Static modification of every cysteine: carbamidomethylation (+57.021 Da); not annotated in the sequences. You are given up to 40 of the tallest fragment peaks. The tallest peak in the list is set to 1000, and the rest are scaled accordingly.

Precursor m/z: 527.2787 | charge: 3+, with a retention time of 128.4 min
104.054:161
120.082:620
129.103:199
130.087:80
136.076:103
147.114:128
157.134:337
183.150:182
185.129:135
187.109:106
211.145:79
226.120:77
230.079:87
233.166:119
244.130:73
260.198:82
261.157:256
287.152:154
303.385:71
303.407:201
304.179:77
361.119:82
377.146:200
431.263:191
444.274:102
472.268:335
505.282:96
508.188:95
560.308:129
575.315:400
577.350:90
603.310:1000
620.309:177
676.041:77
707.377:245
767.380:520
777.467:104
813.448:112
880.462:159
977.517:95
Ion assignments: 147.114 (y1+ +K) | 260.198 (y2+ +I) | 505.282 (y4+ +NM) | 620.309 (y5+ +D) | 767.380 (y6+ +F) | 880.462 (y7+ +L) | 977.517 (y8+ +P) | 304.179 (b2+ +FR) | 472.268 (b4+ +PA) | 603.310 (b5+ +M) | 813.448 (b7+ +PL) | 129.103 (y1-H2O+) | 130.087 (y1-NH3+) | 287.152 (b2-NH3+) | 444.274 (a4+) | 575.315 (a5+) | 183.150 (internal-PL-CO) | 211.145 (internal-PL) | 230.079 (internal-DN) | 361.119 (internal-DNM) | 377.146 (internal-FDN) | 508.188 (internal-FDNM) | 104.054 (imm. M) | 120.082 (imm. F)
Assignment: FRPAMPLFDNMIK
Probability correct: 99%
Formula: C73H114N18O17S2
Precursor mass error: +5.8 ppm
Protein: Isochorismatase domain-containing protein 1 (Dmel\CG3663, Q9W127)
Species: Drosophila melanogaster
Neutral mass: 1578.814 Da
Residues whose order the peaks leave open: F1-R2, P3-A4, N10-M11

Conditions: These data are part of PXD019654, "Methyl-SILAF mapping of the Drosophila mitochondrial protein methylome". The biological material was derived from Drosophila melanogaster. Digest: trypsin. Tandem mass spectra were obtained by HCD.